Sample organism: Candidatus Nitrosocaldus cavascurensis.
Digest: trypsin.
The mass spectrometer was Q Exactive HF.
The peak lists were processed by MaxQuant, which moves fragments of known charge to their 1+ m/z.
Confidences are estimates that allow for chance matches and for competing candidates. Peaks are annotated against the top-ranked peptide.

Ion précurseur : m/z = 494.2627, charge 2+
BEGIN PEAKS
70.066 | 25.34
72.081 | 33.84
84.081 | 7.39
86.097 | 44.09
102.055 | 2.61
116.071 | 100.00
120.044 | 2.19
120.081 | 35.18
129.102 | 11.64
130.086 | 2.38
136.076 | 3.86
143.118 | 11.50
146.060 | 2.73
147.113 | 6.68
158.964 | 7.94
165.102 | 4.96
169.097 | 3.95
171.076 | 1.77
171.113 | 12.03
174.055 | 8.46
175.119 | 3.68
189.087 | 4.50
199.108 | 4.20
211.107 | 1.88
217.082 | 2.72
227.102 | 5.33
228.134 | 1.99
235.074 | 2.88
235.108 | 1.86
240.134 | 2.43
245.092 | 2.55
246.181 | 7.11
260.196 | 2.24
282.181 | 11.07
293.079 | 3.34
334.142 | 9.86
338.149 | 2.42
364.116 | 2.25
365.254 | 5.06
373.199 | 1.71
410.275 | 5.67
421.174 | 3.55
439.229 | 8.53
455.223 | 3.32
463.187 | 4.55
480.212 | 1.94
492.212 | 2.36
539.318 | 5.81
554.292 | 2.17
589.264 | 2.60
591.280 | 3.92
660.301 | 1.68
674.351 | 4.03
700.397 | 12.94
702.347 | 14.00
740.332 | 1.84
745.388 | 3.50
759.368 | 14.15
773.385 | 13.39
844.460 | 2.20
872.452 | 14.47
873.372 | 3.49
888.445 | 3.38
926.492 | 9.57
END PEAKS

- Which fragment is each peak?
  y1 +P (116.071) | y8 (888.445) | b2 +VA (171.113) | b3 +M[Dioxidation] (334.142) | b4 +E (463.187) | b5 +K (591.280) | b7 +PA (759.368) | b8 +I (872.452) | y3-H2O (282.181) | a2 (143.118) | a8 (844.460) | internal PA (169.097) | internal AM[Dioxidation] (235.074) | internal M[Dioxidation]E (293.079) | internal AM[Dioxidation]E (364.116) | internal KPAI (410.275) | internal M[Dioxidation]EK (421.174) | internal AM[Dioxidation]EK (492.212) | immonium P (70.066) | immonium V (72.081) | immonium K-NH3 (84.081) | immonium L/I (86.097) | immonium E (102.055)

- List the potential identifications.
  VAM[Dioxidation]EKPAIP
Match confidence: good

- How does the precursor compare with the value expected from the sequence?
  Computed m/z 494.2626, giving +0.2 ppm error.

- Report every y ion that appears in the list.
  y1 and y8.